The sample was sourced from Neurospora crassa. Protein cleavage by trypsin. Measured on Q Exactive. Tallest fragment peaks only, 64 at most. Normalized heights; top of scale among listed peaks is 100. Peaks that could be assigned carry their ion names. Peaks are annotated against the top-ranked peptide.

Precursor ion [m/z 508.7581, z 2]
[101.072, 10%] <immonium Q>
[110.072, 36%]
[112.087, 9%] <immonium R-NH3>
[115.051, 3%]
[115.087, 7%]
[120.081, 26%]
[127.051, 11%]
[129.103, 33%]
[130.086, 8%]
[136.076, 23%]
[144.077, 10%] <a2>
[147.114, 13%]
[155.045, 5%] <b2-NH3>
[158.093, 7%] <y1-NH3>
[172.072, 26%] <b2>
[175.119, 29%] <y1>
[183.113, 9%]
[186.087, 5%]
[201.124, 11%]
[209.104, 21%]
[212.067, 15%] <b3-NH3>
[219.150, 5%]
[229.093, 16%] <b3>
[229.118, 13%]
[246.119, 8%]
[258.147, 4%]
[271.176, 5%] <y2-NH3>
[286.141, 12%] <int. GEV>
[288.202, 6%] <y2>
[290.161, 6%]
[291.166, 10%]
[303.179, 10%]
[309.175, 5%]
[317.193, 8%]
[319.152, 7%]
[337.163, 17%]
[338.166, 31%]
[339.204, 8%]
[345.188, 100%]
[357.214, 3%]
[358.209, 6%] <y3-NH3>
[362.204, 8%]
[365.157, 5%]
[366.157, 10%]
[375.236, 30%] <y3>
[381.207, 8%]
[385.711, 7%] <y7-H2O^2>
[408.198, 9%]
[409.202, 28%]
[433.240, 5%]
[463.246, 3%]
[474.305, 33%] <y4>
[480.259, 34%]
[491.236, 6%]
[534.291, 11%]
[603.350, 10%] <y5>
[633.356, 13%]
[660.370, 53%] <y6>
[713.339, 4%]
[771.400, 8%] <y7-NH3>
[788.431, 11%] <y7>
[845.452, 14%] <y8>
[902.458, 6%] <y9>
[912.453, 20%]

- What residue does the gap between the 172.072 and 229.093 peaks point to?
  The observed gap, 57.021, agrees with the residue mass of glycine (G), 57.021.

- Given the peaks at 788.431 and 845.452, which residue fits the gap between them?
  Peak-to-peak difference 57.021; matches glycine (G), residue mass 57.021.

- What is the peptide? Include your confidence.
  NGGQGEVSLR, probability 99%

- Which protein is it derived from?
  Aconitate hydratase, mitochondrial (NCU04280, Q1K789), residues 761 to 770.

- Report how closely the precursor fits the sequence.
  theoretical_mz=508.7596; error=-3.0 ppm.

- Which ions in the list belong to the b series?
  b2 and b3.